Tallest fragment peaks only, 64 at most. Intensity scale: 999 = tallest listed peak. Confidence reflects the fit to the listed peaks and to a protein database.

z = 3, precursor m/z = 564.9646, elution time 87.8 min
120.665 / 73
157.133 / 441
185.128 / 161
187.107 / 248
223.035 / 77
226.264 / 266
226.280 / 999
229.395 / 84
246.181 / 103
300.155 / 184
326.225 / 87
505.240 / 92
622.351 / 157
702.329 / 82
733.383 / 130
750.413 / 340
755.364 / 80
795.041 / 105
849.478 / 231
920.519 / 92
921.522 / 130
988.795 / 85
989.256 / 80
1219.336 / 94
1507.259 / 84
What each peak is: y2 (246.18), y5 (622.35), y6 (750.41), y7 (849.48), y8 (920.52), b2 (185.13), b3 (300.16), b7 (702.33), y6-NH3 (733.38), a2 (157.13), internal-VS (187.11), internal-VQSW[Trp->Kynurenin] (505.24)
Suggested sequence: ALDVSDTAAVQSW[Trp->Kynurenin]VVK
P(correct): 85%
Elemental formula: C74H121N19O26; Calculated monoisotopic mass: 1691.8730 Da; Precursor error: -0.6 ppm; Explained intensity: 50%; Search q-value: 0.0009; Protein: Uncharacterized protein (CHLRE_09g417200v5, A8J538); Residues: 330-345

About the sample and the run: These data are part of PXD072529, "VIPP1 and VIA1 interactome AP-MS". The study's record names Synechocystis sp. PCC 6803 and Chlamydomonas reinhardtii. The peptides come from proteins digested with trypsin. The technique used to fragment the peptides was HCD.